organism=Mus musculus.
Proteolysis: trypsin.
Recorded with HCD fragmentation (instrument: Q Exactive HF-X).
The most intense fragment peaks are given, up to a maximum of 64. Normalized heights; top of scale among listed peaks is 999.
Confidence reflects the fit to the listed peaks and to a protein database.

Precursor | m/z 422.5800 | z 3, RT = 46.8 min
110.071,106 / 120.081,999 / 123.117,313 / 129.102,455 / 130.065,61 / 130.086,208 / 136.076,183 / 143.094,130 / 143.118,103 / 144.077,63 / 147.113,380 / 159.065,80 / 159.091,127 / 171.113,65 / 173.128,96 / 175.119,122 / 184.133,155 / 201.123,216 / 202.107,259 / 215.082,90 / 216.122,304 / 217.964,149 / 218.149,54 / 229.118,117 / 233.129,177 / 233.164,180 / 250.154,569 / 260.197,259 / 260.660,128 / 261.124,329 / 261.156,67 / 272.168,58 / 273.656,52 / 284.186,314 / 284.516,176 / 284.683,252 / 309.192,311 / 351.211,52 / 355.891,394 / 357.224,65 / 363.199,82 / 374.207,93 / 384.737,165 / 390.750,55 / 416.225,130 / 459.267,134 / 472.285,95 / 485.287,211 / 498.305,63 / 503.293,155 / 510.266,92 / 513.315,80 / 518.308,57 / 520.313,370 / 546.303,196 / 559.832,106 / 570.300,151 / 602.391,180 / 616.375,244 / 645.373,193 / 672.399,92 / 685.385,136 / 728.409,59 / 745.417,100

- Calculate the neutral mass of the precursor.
  Evaluating 3 × (m/z − 1.00728) gives 1264.718 Da.

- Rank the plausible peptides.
  1. FIREVTPYIK, 99%

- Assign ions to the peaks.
  y1 147.113, y2 260.197, y4 520.313, y4^2 260.660, y8^2 503.293, y9^2 559.832, b2 261.156, b4 546.303, b4^2 273.656, b5 645.373, y1-H2O 129.102, y1-NH3 130.086, b6-H2O 728.409, a2 233.164, a4 518.308, internal-PYI 374.207, internal-IREV 498.305, imm F 120.081, imm Y 136.076

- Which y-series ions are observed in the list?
  y1, y2, y4, y8 and y9.